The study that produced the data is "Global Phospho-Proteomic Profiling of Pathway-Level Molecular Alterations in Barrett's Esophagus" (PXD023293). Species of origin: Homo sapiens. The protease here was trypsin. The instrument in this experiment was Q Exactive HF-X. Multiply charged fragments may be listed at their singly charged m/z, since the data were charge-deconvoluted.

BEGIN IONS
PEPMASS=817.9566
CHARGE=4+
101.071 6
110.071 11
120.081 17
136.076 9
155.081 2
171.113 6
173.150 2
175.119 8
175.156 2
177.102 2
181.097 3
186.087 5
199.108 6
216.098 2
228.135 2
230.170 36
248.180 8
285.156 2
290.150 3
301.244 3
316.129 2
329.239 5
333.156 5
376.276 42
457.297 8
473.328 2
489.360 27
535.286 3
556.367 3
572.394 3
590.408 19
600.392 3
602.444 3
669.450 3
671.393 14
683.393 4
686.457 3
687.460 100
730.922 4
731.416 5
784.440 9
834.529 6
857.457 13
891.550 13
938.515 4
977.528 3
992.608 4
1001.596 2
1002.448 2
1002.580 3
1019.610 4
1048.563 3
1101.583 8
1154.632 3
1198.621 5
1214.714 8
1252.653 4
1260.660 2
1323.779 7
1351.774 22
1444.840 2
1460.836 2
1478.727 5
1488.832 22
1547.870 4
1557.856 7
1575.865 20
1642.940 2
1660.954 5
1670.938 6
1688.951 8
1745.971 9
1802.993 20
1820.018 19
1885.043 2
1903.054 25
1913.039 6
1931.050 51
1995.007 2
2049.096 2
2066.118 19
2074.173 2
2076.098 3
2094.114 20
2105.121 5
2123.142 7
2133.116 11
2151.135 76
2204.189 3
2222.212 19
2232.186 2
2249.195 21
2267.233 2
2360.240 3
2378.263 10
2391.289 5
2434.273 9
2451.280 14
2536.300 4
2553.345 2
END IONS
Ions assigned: 687.460: y4; 2151.135: b17; 1931.050: b15; 376.276: y1; 230.170: intact tag; 489.360: y2; 1903.054: a15; 1488.832: b10; 1351.774: b9; 1575.865: b11; 1802.993: b14; 2094.114: b16; 2066.118: a16; 590.408: y3; 120.081: imm(F); 671.393: b5; 891.550: y6; 857.457: b7; 110.071: imm(H); 2133.116: b17-H2O; 2378.263: b19; 136.076: imm(Y); 1745.971: b13; 1688.951: b12; 457.297: b3; 1214.714: b8; 1323.779: a9; 1557.856: b11-H2O; 2123.142: a17; 834.529: y5; 199.108: internal PT; 1670.938: b12-H2O; 101.071: imm(Q); 1913.039: b15-H2O; 171.113: internal AV; 1660.954: a12; 186.087: internal GQ; 329.239: b1; 333.156: internal QGF; 1019.610: y7; 1547.870: a11; 181.097: internal PT-H2O; 556.367: b4; 301.244: a1; 669.450: y4-H2O; 2076.098: b16-H2O; 2360.240: b19-H2O; 1002.580: y7-NH3; 572.394: y3-H2O; 2232.186: b18-H2O; 1001.596: y7-H2O; 228.135: internal VQ; 1460.836: a10; 285.156: internal GVQ
Sequence: [TMT6plex]-VGAVDADK[TMT6plex]HHSLGGQYGVQGFPTIK[TMT6plex] [99%]
Chemical formula: C139[13C]12H237N36[15N]3O41; Calculated mass: 3267.7973 Da; Matched intensity: 77%; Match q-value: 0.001; Measured neutral mass: 3267.797 Da